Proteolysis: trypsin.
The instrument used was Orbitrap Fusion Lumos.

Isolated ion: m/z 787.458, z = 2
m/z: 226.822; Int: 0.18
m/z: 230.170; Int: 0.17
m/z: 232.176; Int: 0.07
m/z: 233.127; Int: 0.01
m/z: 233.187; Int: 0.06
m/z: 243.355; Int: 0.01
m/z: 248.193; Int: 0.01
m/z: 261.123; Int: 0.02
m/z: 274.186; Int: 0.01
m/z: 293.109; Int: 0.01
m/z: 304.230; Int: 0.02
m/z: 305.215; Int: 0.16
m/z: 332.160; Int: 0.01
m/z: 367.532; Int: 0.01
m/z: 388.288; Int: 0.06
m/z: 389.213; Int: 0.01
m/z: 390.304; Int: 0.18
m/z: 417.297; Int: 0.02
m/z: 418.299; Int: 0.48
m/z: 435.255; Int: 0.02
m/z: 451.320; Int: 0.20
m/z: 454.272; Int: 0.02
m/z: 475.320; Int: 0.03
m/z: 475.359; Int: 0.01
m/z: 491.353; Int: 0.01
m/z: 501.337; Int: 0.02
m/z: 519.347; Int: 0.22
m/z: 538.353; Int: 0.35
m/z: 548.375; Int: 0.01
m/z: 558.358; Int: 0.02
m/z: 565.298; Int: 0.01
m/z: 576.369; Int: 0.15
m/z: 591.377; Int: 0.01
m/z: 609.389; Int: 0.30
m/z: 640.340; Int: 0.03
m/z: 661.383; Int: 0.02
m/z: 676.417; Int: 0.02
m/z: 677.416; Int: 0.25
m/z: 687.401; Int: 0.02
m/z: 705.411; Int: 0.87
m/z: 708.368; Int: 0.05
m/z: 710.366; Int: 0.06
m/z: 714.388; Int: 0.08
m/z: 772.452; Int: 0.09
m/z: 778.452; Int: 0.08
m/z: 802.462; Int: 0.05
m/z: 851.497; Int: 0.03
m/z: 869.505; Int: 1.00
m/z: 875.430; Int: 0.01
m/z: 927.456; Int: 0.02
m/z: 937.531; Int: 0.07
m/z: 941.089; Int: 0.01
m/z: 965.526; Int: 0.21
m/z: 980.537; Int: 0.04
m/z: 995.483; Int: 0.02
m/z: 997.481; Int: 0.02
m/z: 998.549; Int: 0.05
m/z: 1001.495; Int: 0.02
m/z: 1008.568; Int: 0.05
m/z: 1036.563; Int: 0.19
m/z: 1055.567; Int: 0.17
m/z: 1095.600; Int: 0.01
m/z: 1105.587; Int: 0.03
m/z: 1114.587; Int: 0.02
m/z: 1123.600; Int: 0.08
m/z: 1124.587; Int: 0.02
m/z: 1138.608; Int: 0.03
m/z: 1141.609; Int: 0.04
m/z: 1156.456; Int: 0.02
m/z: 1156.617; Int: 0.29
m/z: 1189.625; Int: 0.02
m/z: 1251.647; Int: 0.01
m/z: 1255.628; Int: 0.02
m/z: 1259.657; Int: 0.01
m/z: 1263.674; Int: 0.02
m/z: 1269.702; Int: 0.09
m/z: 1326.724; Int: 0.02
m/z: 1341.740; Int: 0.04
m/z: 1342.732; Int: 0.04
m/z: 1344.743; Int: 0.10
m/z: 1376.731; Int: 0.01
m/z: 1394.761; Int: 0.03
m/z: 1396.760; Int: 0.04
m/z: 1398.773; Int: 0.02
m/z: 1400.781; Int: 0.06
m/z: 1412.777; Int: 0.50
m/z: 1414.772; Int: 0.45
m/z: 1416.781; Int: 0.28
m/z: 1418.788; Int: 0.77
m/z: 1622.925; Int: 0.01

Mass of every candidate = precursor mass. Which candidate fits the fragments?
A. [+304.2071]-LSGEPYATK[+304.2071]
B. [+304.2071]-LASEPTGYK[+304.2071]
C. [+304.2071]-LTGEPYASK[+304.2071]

Select C ([+304.2071]-LTGEPYASK[+304.2071]). How many b and y ions match? 4 for A, 11 for B and 17 for C.

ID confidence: confident, 99%
Ion assignments: 869.51 [y5+]; 705.41 [b4+]; 418.30 [b1+]; 538.35 [y2+]; 609.39 [y3+]; 1156.62 [y8+]; 677.42 [a4+]; 519.35 [b2+]; 965.53 [b6+]; 451.32 [y1+]; 1036.56 [b7+]; 390.30 [a1+]; 1055.57 [y7+]; 305.22 [intact tag]; 576.37 [b3+]; 772.45 [y4+]; 778.45 [p-H2O++]; 1123.60 [b8+]; 937.53 [a6+]; 802.46 [b5+]; 998.55 [y6+]; 1008.57 [a7+]; 980.54 [y6-H2O+]; 851.50 [y5-H2O+]; 1105.59 [b8-H2O+]; 1138.61 [y8-H2O+]; 435.26 [y5++]; 501.34 [b2-H2O+]; 687.40 [b4-H2O+]; 558.36 [b3-H2O+]; 261.12 [internal PY]; 1095.60 [a8+]; 332.16 [internal PYA]; 548.38 [a3+]; 591.38 [y3-H2O+]; 491.35 [a2+]; 233.13 [internal PY-CO]